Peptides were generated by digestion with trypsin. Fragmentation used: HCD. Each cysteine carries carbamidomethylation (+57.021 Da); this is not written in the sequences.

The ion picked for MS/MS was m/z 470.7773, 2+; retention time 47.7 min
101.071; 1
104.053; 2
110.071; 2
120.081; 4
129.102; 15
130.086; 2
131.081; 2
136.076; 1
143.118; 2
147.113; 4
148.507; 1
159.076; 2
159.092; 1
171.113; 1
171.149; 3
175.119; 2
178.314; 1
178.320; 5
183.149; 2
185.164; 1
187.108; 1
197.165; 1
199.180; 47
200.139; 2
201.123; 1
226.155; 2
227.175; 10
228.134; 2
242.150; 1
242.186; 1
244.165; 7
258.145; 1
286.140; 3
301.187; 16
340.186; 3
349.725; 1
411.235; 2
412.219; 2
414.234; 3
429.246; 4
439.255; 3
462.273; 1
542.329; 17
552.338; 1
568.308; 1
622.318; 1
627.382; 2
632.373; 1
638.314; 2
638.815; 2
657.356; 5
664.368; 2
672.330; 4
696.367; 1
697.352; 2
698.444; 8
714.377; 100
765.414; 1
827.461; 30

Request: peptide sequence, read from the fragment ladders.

The precursor at m/z 470.7773, charge 2+, has a neutral mass of 939.540 Da.

y series, read from the C-terminus, starting from water plus a proton (19.018):
y1 147.113: +128.095 = K
y2 244.165: +97.052 = P
y3 301.187: +57.022 = G
y4 429.246: +128.059 = Q
y5 542.329: +113.083 = L/I
y6 657.356: +115.027 = D
y7 714.377: +57.021 = G
y8 827.461: +113.084 = L/I
Subtract the last y ion from the whole peptide (MH+): 113.09 = L/I

The matching peptide is LLGDLQGPK; 939.539 Da is its calculated mass. The steps do not tell L from I, so the letters chosen there are not shown by the ladders.

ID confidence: 99%
Assignments: 147.113 (y1+); 244.165 (y2+); 301.187 (y3+); 429.246 (y4+); 542.329 (y5+); 657.356 (y6+); 714.377 (y7+); 827.461 (y8+); 414.234 (y8++); 227.175 (b2+); 129.102 (y1-H2O+); 130.086 (y1-NH3+); 226.155 (y2-H2O+); 411.235 (y4-H2O+); 412.219 (y4-NH3+); 696.367 (y7-H2O+); 697.352 (y7-NH3+); 199.180 (a2+); 143.118 (int(LG-CO)); 171.113 (int(LG)); 242.150 (int(LQ)); 286.140 (int(LGD)); 101.071 (immonium Q)